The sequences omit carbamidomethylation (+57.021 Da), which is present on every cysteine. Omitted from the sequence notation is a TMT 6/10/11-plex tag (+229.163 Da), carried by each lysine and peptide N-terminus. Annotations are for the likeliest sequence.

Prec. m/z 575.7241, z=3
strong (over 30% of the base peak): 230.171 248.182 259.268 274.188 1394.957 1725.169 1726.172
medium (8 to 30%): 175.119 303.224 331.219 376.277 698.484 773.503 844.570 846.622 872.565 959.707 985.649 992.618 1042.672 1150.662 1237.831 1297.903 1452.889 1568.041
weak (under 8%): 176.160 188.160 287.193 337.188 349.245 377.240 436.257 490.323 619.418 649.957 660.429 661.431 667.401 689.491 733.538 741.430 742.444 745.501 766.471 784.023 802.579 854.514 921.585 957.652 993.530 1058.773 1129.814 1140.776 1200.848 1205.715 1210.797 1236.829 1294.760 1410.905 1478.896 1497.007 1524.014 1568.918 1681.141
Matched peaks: 376.277 -> y1 +K; 733.538 -> y2 +K; 846.622 -> y3 +L; 959.707 -> y4 +L; 1058.773 -> y5 +V; 1129.814 -> y6 +A; 1200.848 -> y7 +A; 1297.903 -> y8 +P; 1394.957 -> y9 +P; 331.219 -> b1 +T; 667.401 -> b5; 766.471 -> b6 +V; 303.224 -> a1; 1725.169 -> prec; 337.188 -> int. PPAA; 436.257 -> int. PPAAV; 230.171 -> intact tag; 1726.172 -> prec isotope
Rank 1: TPPAAVLLKK - confident
Error: -1.6 ppm
Matched intensity: 35%
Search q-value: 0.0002
Residues the ladder does not order: none

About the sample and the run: Organism: Bacillus subtilis PY79. Sample conditions: strain: PY79; material: mature spores; extract: high pH reversed-phase peptide fraction; fraction: 8. The proteins underwent trypsin digestion. The measurements were made on Orbitrap Fusion.